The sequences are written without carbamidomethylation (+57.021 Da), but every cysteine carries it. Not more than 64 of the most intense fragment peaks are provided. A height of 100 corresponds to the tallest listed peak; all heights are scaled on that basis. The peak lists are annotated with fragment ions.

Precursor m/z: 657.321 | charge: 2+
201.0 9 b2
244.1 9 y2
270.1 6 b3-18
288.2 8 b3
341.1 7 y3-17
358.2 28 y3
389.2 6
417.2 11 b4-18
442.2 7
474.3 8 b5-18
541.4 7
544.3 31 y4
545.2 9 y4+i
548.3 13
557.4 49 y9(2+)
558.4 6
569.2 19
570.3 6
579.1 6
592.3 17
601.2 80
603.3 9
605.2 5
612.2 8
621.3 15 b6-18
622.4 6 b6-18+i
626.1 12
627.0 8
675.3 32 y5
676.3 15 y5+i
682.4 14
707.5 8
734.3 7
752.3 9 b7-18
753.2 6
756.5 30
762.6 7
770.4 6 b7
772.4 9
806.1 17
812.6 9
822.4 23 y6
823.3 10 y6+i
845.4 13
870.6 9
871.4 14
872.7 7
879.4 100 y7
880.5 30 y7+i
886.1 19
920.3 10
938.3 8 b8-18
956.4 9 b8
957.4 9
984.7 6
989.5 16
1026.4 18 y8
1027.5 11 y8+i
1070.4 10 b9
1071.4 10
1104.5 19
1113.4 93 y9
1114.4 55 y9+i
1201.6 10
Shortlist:
#1 TVSFGFMWNPK - 99%
Formula: C63H88N14O15S
Monoisotopic mass: 1312.6274 Da
Cleavages seen: 8 of 10
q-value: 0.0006
Precursor neutral mass: 1312.627 Da
Order not fixed by the main ion series: T1-V2, P10-K11

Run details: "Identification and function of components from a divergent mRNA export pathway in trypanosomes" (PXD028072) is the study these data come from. Sample source (organism): Trypanosoma cruzi Dm28c. The sample: strain: Dm28c; treatment: pull-down bait TcSub2. Proteins were proteolysed with trypsin. The data come from LTQ Orbitrap XL ETD. Expect fragment mass errors of up to 0.5 m/z.